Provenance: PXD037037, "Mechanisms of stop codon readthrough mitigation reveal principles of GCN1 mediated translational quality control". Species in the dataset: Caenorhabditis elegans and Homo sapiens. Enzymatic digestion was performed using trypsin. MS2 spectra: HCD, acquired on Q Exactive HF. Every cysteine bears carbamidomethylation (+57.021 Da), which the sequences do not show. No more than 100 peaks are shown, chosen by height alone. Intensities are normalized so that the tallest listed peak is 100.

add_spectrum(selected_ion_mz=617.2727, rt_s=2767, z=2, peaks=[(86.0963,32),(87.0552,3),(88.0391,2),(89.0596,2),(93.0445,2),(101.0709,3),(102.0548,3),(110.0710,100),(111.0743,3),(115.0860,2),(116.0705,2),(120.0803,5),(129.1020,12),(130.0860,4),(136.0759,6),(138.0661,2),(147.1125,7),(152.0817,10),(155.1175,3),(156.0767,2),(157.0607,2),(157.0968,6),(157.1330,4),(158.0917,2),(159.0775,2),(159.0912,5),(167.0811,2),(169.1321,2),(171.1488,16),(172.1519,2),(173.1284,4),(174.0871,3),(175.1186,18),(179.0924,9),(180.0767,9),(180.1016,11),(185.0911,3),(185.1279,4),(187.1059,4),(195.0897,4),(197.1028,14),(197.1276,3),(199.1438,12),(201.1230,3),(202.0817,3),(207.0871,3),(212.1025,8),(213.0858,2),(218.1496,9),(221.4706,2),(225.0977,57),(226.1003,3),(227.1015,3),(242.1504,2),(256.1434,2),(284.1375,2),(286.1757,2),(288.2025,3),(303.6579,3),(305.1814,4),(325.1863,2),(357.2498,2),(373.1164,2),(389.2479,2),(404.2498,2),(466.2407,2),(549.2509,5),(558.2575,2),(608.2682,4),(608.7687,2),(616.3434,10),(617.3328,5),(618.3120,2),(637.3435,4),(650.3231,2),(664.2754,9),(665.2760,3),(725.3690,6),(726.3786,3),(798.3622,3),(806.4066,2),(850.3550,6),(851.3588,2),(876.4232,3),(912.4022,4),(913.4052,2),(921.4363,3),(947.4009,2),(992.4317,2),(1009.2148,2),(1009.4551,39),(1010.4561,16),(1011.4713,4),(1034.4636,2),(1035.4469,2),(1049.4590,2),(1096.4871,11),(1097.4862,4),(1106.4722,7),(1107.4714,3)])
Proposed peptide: HSPN(deam)CWYLR (prob. 98%)
Formula: C55H76N16O15S
Precursor mass error: -7.2 ppm
Matched intensity: 55%
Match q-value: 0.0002
Taxon: Homo sapiens
Precursor neutral mass: 1232.531 Da
Residues the ladder does not order: N4-C5, W6-Y7
Peaks accounted for:
- imm(H), 110.0710
- b2, 225.0977
- y7, 1009.4551
- imm(L/I), 86.0963
- y1, 175.1186
- y7 13C, 1010.4561
- a2, 197.1028
- y8, 1096.4871
- imm(Y), 136.0759
- internal SP-CO, 157.0968
- imm(W), 159.0912
- precursor-H2O 2+, 608.2682
- y4, 637.3435
- y8 13C, 1097.4862
- y6, 912.4022
- b2 13C, 226.1003
- imm(H) 13C, 111.0743
- y2, 288.2025
- internal SP, 185.0911
- b2-H2O, 207.0871
- internal PN(deam)C, 373.1164
- y1-NH3, 158.0917
- precursor-H2O 2+ 13C, 608.7687
- internal SP-H2O, 167.0811
- y6 13C, 913.4052
- internal PN(deam), 213.0858
- y7-NH3, 992.4317